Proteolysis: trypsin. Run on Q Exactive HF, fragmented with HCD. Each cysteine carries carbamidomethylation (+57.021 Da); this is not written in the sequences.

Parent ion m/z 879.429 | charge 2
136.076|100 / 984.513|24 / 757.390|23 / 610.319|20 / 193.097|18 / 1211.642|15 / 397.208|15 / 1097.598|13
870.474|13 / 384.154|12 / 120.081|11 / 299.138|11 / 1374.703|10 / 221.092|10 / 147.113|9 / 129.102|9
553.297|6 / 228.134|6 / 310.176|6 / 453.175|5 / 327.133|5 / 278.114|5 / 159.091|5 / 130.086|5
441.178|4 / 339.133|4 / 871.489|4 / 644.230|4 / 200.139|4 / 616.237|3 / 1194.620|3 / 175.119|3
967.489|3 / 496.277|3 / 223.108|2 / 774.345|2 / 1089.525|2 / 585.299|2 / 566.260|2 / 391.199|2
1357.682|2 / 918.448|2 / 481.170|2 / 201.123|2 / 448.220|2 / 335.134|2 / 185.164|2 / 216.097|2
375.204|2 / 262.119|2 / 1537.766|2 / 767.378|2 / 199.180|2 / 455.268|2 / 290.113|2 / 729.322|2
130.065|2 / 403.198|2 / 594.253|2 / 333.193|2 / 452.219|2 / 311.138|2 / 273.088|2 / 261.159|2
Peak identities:
ion	m/z
y1	147.113
y2	310.176
y3	397.208
y4	496.277
y5	553.297
y6	610.319
y7	757.390
y8	870.474
y9	984.513
y10	1097.598
y11	1211.642
y12	1374.703
y13	1537.766
b2	221.092
b3	384.154
b6	774.345
y1-H2O	129.102
y1-NH3	130.086
y9-NH3	967.489
y11-NH3	1194.620
y12-NH3	1357.682
b5-NH3	644.230
a2	193.097
int(NL-CO)	200.139
int(NL)	228.134
int(LF)	261.159
int(FGG)	262.119
int(YN)	278.114
int(YY-CO)	299.138
int(YY)	327.133
int(NLF)	375.204
int(YNL)	391.199
int(YYN)	441.178
imm F	120.081
imm Y	136.076
Top hit: GYYYNLNLFGGVSYK
Reliability: 0.99
Could also be: nothing close
Modifications: none
Chemical formula: C85H116N18O23
Monoisotopic mass: 1756.8461 Da
Matched intensity: 85%
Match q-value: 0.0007